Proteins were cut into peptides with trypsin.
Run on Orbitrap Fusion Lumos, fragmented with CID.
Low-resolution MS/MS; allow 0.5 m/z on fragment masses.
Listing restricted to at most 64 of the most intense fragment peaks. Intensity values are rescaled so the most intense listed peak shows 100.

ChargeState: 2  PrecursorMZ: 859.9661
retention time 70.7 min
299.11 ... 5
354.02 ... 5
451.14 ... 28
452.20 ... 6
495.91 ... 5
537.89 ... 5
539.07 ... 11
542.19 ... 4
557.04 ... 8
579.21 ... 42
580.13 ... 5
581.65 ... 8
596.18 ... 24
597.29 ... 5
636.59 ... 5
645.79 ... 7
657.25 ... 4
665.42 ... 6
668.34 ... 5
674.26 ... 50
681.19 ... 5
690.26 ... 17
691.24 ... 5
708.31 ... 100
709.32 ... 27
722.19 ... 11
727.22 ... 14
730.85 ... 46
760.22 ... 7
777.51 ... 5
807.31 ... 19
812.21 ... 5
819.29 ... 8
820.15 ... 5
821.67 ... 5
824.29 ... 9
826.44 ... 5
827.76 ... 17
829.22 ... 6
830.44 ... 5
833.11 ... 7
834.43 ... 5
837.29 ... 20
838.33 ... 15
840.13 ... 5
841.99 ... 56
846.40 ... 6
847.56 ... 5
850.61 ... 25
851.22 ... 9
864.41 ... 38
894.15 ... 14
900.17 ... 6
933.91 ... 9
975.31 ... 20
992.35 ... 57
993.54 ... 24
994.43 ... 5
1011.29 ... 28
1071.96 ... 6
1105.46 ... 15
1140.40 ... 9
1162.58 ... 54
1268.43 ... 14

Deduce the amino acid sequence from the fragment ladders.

From precursor m/z 859.9661 and charge 2+, the neutral mass comes to 1717.918 Da.

With water plus a proton (19.018) as the starting point, the y ladder from the C-terminus reads:
y1 451.14: +432.12 = K(+304.21)
y2 579.21: +128.07 = Q
y3 708.31: +129.10 = E
y4 807.31: +99.00 = V
y5 864.41: +57.10 = G
y6 992.35: +127.94 = Q
y7 1105.46: +113.11 = L/I
y8 1162.58: +57.12 = G
Subtracting the last y ion from MH+: 556.34 = a gap (residues unknown)

The b ladder begins at 1.007 (a proton) and is read from the N-terminus:
b(n) 557.04: +556.03 = a gap (residues unknown)
b(n) 727.22: +170.18 = a gap, perhaps A + V, or G + L/I
b(n) 1011.29: +284.07 = a gap, perhaps F + H, or H + M(+15.99), or Q + R
b(n) 1140.40: +129.11 = E
b(n) 1268.43: +128.03 = Q
Remaining mass between the last b ion and MH+ - H2O: 432.48 = K(+304.21)

Putting the steps together: [556.03 Da]GLQGVEQK[TMTpro]. This is not a full sequence. Each L may be isoleucine.

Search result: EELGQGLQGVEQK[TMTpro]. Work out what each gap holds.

EELGQ weighs 556.249, for the gap of 556.03.
Whole peptide: calculated 1717.917 Da, measured 1717.918.

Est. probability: 0.99
Peak assignments: b3-H2O 354.02, y1 451.14, y1 M+1 452.20, b5-H2O 539.07, b5 557.04, y2 579.21, y2 M+1 580.13, y8++ 581.65, b6-H2O 596.18, b6-H2O M+1 597.29, y9++ 645.79, y10++ 674.26, y3-H2O 690.26, y3 708.31, y3 M+1 709.32, b7 727.22, y11++ 730.85, y4 807.31, b8-H2O 837.29, y5-H2O 846.40, parent-H2O++ 850.61, y5 864.41, y6-NH3 975.31, y6 992.35, y6 M+1 993.54, b10 1011.29, y7 1105.46, b11 1140.40, y8 1162.58, b12 1268.43